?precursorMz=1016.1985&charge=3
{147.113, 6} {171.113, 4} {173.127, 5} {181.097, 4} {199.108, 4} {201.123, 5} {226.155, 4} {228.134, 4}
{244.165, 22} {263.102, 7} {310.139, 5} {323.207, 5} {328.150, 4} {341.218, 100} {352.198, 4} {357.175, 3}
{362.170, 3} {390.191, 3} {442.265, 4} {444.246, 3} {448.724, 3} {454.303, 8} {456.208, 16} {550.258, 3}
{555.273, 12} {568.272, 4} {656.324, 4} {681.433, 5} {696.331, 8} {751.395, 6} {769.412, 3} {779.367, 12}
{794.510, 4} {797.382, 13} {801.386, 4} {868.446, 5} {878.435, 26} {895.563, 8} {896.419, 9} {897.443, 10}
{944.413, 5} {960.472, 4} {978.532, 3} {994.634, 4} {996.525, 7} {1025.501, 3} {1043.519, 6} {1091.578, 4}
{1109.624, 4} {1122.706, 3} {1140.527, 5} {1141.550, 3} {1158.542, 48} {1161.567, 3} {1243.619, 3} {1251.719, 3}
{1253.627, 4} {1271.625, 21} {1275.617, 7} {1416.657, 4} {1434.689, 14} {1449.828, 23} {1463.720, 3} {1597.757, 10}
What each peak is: {"y3": 341.218, "b10": 1158.542, "b8-18": 878.435, "y13": 1449.828, "y2": 244.165, "b11": 1271.625, "internal-PTEQ": 456.208, "b12": 1434.689, "b7": 797.382, "internal-PTEQV": 555.273, "b7-18": 779.367, "b13": 1597.757, "y8": 895.563, "b6": 696.331, "y4": 454.303, "internal-FD": 263.102, "b9": 1043.519, "y1": 147.113, "internal-TV": 201.123, "internal-PTE-18": 310.139, "y3-18": 323.207, "y6": 681.433, "internal-TV-28": 173.127, "b10-18": 1140.527, "y2-18": 226.155, "b5": 568.272, "internal-QVTI": 442.265, "internal-PTEQVT": 656.324, "y9": 994.634, "internal-PT-18": 181.097, "y7": 794.510, "y3^2+": 171.113, "internal-PT": 199.108, "internal-PTE": 328.150, "b11-18": 1253.627, "internal-QV": 228.134, "b3": 352.198, "internal-VFD": 362.170, "b8^2+": 448.724, "b5-18": 550.258, "internal-EQV": 357.175, "y11": 1251.719, "b9-18": 1025.501, "b7-18^2+": 390.191}
Best match: TIHSEQTVFDIYYPTEQVTIQVLPPK
P(correct): 0.99
Molecular formula: C141H216N32O43; Calculated mass: 3045.5699 Da; Precursor error: +1.2 ppm; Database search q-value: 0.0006; Observed mass: 3045.574 Da; Order taken from the database: T1-H3, S4-E5, P14-T15, E16-Q17, Q21-V22

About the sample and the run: The analysed material came from Cricetulus griseus. Sample conditions: strain: CHO cells; material: cells; extract: membrane fraction. The digestion used trypsin. Instrument: Q Exactive HF. The software merged each recognised isotope cluster into one peak at charge 1.